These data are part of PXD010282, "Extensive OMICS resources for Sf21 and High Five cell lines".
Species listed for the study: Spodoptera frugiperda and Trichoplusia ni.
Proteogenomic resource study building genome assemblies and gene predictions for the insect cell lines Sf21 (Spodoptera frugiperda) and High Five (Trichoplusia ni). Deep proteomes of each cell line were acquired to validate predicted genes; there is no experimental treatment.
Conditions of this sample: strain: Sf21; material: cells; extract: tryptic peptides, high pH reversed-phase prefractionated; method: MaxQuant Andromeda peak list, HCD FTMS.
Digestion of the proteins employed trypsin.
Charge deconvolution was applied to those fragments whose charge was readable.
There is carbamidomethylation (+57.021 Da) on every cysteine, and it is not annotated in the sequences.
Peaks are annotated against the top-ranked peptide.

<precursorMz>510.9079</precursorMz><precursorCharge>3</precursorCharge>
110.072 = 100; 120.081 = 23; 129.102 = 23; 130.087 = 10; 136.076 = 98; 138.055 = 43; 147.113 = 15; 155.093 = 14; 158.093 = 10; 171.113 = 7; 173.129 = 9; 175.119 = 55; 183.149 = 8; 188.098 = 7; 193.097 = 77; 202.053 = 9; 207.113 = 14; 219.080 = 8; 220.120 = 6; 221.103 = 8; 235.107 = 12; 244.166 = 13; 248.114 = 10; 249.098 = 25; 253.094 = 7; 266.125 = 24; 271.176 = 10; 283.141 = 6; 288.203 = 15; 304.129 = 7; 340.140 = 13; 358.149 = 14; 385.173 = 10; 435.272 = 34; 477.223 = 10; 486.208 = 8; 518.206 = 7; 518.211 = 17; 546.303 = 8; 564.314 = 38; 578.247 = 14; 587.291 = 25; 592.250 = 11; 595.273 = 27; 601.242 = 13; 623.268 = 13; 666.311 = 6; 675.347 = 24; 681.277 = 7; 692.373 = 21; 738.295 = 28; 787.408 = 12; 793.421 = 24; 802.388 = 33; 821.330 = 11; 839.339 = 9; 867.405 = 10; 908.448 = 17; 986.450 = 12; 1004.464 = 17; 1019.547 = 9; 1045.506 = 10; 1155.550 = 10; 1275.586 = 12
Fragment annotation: immonium H 110.072, immonium F 120.081, immonium Y 136.076, y1-NH3 158.093, y1 175.119, a2 193.097, int HD 253.094, int HQ 266.125, y2-NH3 271.176, y2 288.203, b3-H2O 340.140, b3 358.149, y3 435.272, b4 486.208, int HQHD 518.211, y4-H2O 546.303, y4 564.314, y9++ 587.291, a5 595.273, b5 623.268, y5-NH3 675.347, y5 692.373, b6 738.295, y6 793.421, b7-H2O 821.330, b7 839.339, y7 908.448, y8 1045.506, y9-H2O 1155.550
Possible sequences: {"GYHQHDTQEFLR": "99%"}
PTMs: none
Formula: C67H95N21O21
Calculated monoisotopic mass: 1529.7011 Da
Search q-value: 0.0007
Measured neutral mass: 1529.702 Da